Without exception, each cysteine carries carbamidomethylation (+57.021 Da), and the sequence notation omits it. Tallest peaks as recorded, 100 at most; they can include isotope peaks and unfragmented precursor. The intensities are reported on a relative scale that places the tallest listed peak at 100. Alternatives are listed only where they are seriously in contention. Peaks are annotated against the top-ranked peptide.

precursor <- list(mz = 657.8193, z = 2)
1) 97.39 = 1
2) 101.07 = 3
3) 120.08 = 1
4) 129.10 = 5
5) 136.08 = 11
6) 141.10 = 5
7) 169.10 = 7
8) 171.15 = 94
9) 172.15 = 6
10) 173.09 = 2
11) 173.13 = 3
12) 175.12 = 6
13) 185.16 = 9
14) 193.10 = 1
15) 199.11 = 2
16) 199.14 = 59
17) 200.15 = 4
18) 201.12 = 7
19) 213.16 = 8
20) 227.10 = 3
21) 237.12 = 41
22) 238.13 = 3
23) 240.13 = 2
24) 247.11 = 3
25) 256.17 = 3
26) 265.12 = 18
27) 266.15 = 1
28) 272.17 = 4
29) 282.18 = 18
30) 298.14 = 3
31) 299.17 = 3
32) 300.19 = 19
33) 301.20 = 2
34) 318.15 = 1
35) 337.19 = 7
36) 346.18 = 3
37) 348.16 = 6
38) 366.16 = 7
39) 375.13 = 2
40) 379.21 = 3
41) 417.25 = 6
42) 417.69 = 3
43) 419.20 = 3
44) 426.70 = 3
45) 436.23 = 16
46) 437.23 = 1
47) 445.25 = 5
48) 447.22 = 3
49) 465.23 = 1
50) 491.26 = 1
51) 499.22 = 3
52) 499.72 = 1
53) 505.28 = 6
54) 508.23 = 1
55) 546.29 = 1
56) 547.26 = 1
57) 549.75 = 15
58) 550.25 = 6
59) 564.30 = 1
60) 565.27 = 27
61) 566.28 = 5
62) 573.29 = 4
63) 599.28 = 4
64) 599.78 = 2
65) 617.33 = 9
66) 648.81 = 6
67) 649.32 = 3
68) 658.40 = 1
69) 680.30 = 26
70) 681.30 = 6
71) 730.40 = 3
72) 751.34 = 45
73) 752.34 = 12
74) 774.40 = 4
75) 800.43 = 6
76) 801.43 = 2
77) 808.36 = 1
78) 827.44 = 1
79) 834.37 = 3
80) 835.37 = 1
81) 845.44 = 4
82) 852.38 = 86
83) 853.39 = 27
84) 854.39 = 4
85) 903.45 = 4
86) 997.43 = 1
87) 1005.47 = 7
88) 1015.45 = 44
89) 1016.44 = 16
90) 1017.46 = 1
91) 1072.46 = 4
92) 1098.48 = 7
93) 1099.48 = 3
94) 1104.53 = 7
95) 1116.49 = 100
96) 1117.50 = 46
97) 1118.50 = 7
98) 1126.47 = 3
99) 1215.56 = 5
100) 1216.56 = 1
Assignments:
| m/z | ion |
|---|---|
| 120.08 | immonium F |
| 136.08 | immonium Y |
| 171.15 | a2 |
| 172.15 | a2 M+1 |
| 173.09 | int. TA |
| 173.13 | int. VT-CO |
| 175.12 | y1 |
| 199.14 | b2 |
| 200.15 | b2 M+1 |
| 201.12 | int. VT |
| 237.12 | int. TY-CO |
| 238.13 | int. TY-CO M+1 |
| 247.11 | int. TY-H2O |
| 265.12 | int. TY |
| 282.18 | b3-H2O |
| 300.19 | b3 |
| 301.20 | b3 M+1 |
| 348.16 | int. TYT-H2O |
| 366.16 | int. TYT |
| 379.21 | y3 |
| 417.69 | y8-H2O²⁺ |
| 426.70 | y8²⁺ |
| 436.23 | y4 |
| 437.23 | y4 M+1 |
| 445.25 | b4-H2O |
| 465.23 | int. VTYT |
| 499.22 | y9-H2O²⁺ |
| 499.72 | y9-H2O²⁺ M+1 |
| 508.23 | y9²⁺ |
| 546.29 | b5-H2O |
| 547.26 | y5-H2O |
| 549.75 | y10-H2O²⁺ |
| 550.25 | y10-H2O²⁺ M+1 |
| 564.30 | b5 |
| 565.27 | y5 |
| 566.28 | y5 M+1 |
| 599.28 | y11-H2O²⁺ |
| 599.78 | y11-H2O²⁺ M+1 |
| 617.33 | b6-H2O |
| 648.81 | precursor-H2O²⁺ |
| 649.32 | precursor-H2O²⁺ M+1 |
| 680.30 | y6 |
| 681.30 | y6 M+1 |
| 751.34 | y7 |
| 752.34 | y7 M+1 |
| 834.37 | y8-H2O |
| 835.37 | y8-H2O M+1 |
| 852.38 | y8 |
| 853.39 | y8 M+1 |
| 854.39 | y8 M+2 |
| 997.43 | y9-H2O |
| 1015.45 | y9 |
| 1016.44 | y9 M+1 |
| 1098.48 | y10-H2O |
| 1099.48 | y10-H2O M+1 |
| 1116.49 | y10 |
| 1117.50 | y10 M+1 |
| 1118.50 | y10 M+2 |
| 1215.56 | y11 |
| 1216.56 | y11 M+1 |
Best match: VVTYTADEGGFR, high, 99%
Theoretical neutral mass: 1313.6252 Da; Precursor mass error: -0.9 ppm; Share of listed intensity explained: 86%; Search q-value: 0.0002

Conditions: Experimental condition: material: salivary glands (mature females); extract: soluble protein, trypsin digest. Enzyme used for proteolysis: trypsin. Data were collected on Q Exactive Plus.